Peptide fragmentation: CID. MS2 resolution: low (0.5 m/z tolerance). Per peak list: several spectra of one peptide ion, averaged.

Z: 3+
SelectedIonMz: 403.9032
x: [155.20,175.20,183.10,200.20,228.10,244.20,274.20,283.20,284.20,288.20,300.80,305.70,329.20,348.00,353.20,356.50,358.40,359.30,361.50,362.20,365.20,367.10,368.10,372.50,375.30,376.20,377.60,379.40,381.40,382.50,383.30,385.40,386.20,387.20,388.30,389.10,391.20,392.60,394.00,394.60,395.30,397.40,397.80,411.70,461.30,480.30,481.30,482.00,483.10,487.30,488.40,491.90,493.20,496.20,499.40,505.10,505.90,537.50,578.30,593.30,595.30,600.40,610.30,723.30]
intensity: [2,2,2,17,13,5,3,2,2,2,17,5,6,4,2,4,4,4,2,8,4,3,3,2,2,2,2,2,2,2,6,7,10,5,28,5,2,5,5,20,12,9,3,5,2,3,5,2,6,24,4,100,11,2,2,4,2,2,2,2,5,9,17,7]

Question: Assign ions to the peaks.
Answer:
175.20 → y1+
274.20 → y2+
388.30 → y3+
487.30 → y4+
600.40 → y5+
300.80 → y5++
491.90 → y9++
228.10 → b2+
481.30 → b5+
610.30 → b6+
305.70 → b6++
200.20 → a2+
389.10 → y3+ 13C
488.40 → y4+ 13C

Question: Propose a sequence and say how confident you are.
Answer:
1. NIPGVEIVNVR - very high

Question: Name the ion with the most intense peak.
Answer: Peak at m/z 491.90, assigned y9++: the last 9 residues (PGVEIVNVR), charge 2+.

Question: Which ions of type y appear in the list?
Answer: y1, y2, y3, y4, y5 and y9.

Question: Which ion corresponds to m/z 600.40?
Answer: m/z 600.40, ion y5+, the last 5 residues (IVNVR), charge 1+.